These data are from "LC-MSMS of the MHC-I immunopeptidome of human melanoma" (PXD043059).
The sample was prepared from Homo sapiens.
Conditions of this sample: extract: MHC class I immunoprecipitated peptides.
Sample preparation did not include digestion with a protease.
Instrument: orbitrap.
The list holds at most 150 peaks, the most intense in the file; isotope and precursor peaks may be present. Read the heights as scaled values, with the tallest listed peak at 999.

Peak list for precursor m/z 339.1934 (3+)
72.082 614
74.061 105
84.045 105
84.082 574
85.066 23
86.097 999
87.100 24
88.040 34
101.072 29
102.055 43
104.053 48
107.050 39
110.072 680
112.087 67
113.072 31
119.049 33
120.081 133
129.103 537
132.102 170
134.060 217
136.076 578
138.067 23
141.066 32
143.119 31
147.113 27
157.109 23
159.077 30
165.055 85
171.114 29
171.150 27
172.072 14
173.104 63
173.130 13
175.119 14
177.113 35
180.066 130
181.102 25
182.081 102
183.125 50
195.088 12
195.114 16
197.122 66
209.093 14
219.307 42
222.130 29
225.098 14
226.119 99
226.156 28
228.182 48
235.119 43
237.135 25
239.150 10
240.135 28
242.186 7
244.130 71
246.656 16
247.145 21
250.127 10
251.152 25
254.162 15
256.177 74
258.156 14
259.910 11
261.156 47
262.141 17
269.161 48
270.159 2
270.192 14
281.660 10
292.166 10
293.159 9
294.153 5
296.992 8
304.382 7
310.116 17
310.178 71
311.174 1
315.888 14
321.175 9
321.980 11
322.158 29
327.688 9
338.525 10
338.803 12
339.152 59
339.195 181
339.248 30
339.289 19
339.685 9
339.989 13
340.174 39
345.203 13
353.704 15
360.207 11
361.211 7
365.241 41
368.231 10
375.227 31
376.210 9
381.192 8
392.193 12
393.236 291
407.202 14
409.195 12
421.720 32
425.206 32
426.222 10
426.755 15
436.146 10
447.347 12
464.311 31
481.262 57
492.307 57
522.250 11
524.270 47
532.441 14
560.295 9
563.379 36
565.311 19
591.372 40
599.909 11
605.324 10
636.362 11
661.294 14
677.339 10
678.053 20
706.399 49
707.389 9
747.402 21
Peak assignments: 182.081 (y1 +Y), 310.178 (y2 +K), 425.206 (y3 +D), 524.270 (y4 +V), 256.177 (b2 +RV), 393.236 (b3 +H), 197.122 (b3++), 492.307 (b4 +V), 246.656 (b4++), 591.372 (b5 +V), 706.399 (b6 +D), 353.704 (b6++), 292.166 (y2-H2O), 605.324 (y5-H2O), 421.720 (y7-NH3++), 239.150 (b2-NH3), 375.227 (b3-H2O), 376.210 (b3-NH3), 228.182 (a2), 365.241 (a3), 464.311 (a4), 563.379 (a5), 339.195 (precursor+++), 72.082 (Imm-V), 84.082 (Imm-K-NH3), 88.040 (Imm-D), 110.072 (Imm-H), 112.087 (Imm-R-NH3), 136.076 (Imm-Y)
Possible peptides:
- RVHVVDKY (90%)
Molecular formula: C46H74N14O12 | Mass error: -2.6 ppm | Matched intensity: 46% | Cleavages seen: 6 of 7 | From protein: NFX1-type zinc finger-containing protein 1 (ZNFX1, Q9P2E3) | Residues: 1180-1187 | Taxon: Homo sapiens | Order not fixed by the main ion series: R1-V2